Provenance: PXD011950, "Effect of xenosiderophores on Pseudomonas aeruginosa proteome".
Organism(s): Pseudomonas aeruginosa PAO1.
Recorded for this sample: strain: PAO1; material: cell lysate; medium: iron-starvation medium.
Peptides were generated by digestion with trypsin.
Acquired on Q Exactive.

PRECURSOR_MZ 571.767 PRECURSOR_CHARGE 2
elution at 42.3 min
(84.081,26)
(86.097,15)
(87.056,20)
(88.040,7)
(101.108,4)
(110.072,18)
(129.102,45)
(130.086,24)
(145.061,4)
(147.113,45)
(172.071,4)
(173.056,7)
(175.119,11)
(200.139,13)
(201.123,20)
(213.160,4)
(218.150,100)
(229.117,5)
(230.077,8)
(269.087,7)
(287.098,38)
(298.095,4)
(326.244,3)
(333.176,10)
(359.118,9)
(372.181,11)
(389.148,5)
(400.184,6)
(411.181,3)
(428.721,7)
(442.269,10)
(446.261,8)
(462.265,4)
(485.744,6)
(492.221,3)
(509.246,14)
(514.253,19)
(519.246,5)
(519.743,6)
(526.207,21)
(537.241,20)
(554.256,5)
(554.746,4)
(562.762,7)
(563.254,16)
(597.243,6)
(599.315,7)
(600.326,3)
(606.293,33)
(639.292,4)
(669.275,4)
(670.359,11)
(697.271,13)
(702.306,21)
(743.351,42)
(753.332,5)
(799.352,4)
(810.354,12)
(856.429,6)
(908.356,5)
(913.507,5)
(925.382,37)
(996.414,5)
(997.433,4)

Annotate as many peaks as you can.
147.113 y1; 218.150 y2; 333.176 y3; 446.261 y4; 606.293 y5; 743.351 y6; 372.181 y6 2+; 856.429 y7; 428.721 y7 2+; 485.744 y8 2+; 514.253 y9 2+; 173.056 b2; 287.098 b3; 400.184 b4; 537.241 b5; 697.271 b6; 810.354 b7; 925.382 b8; 996.414 b9; 129.102 y1-H2O; 130.086 y1-NH3; 200.139 y2-H2O; 201.123 y2-NH3; 269.087 b3-H2O; 908.356 b8-NH3; 88.040 a1; 145.061 a2; 509.246 a5; 669.275 a6; 562.762 prec-H2O 2+; 563.254 prec-NH3 2+; 172.071 int. GN; 229.117 int. LD; 298.095 int. HC(cam); 389.148 int. C(cam)LD; 411.181 int. LHC(cam); 526.207 int. HC(cam)LD; 84.081 immonium K-NH3; 86.097 immonium L/I; 87.056 immonium N; 101.108 immonium K; 110.072 immonium H

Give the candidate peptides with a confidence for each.
DGNLHC(cam)LDAK (confident, 99%)

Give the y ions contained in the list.
y1, y2, y3, y4, y5, y6, y7, y8 and y9.